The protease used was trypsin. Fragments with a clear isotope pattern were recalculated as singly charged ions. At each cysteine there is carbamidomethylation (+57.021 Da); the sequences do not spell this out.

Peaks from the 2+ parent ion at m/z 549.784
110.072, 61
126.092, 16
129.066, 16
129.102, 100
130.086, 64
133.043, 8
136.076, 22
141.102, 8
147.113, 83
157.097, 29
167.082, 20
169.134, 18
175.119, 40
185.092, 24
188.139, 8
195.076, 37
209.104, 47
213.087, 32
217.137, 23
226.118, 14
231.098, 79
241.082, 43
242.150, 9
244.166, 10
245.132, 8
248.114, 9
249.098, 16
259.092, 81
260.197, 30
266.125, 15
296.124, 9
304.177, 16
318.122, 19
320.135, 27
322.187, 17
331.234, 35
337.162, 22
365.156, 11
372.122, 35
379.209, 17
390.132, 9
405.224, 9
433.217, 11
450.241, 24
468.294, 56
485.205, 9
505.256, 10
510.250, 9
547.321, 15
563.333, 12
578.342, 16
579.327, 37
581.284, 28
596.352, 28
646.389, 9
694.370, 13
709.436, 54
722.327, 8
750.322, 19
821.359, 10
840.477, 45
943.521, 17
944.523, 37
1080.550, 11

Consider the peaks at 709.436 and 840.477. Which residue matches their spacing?
The step is 131.041; methionine (M) has residue mass 131.040 and matches it.

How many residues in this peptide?
9 residues long.

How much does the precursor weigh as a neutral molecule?
Mass (neutral) 1097.553 Da, computed as (m/z − 1.00728) × 2.

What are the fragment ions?
imm. H: 110.072
y1-H2O: 129.102
y1-NH3: 130.086
y1: 147.113
int(HA): 209.104
int(ML-CO): 217.137
a2: 231.098
b2-H2O: 241.082
int(LQ): 242.150
int(ML): 245.132
b2: 259.092
y2: 260.197
int(QH): 266.125
int(HAL): 322.187
y3: 331.234
int(QHA): 337.162
b3-H2O: 372.122
int(LQH): 379.209
b3: 390.132
y4: 468.294
b4-H2O: 485.205
int(MLQH): 510.250
y5-NH3: 579.327
y5: 596.352
y6: 709.436
b6-H2O: 750.322
b7-H2O: 821.359
y7: 840.477

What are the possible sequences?
EEMLQHALK (confidence 0.99)

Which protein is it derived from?
SFRICE_000112 (SFRICE_000112, A0A2H1VZ07, Spodoptera frugiperda), residues 863 to 871 (not unique: other genes encoding it, 2).